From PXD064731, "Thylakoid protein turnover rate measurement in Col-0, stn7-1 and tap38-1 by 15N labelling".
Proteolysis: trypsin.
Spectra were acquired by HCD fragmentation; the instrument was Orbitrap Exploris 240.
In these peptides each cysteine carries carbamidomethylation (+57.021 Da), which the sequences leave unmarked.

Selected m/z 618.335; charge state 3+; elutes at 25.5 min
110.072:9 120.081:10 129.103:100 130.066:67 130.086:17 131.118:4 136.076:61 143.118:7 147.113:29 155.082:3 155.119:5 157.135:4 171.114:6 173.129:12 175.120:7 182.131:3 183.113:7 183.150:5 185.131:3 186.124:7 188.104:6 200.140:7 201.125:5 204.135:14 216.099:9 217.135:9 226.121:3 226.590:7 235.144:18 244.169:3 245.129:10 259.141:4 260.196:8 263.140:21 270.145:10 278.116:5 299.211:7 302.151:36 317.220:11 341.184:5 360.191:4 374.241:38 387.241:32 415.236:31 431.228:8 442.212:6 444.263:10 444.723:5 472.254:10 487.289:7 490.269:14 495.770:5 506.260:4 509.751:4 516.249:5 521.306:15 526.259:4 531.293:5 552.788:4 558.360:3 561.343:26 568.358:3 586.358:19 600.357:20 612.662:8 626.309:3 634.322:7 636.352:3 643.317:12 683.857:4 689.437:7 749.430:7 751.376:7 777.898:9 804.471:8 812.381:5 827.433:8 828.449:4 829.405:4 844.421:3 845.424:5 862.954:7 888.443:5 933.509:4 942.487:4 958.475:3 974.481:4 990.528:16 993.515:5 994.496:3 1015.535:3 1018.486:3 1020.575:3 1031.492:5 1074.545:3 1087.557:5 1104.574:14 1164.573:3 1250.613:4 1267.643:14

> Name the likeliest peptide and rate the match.
KAVSTVYNGEDKPGFLK
Match confidence: almost certain, 99%

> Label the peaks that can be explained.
{"129.103": "y1-H2O+", "136.076": "imm. Y", "302.151": "int PGF", "415.236": "int PGFL", "147.113": "y1+", "561.343": "y5+", "586.358": "b6+", "235.144": "b5-H2O++", "130.086": "y1-NH3+", "990.528": "y9+", "204.135": "y3++", "1104.574": "y10+", "1267.643": "y11+", "120.081": "imm. F", "777.898": "y14++", "612.662": "precursor-NH3+++", "804.471": "y7+", "827.433": "y15++", "260.196": "y2+", "749.430": "b7+", "183.113": "b2-NH3+", "200.140": "b2+", "862.954": "y16++", "634.322": "y11++", "299.211": "b3+", "487.289": "b5+", "689.437": "y6+", "341.184": "int DKP", "845.424": "b16-NH3++", "495.770": "y9++", "1087.557": "y10-NH3+", "933.509": "y8+", "683.857": "y12++", "552.788": "y10++", "1250.613": "y11-NH3+", "558.360": "a6+", "1164.573": "b11+", "182.131": "b2-H2O+"}

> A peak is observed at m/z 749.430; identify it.
mz=749.430; ion=b7+; description=the first 7 residues (KAVSTVY), charge 1+

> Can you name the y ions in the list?
y1, y2, y3, y5, y6, y7, y8, y9, y10, y11, y12, y14, y15 and y16.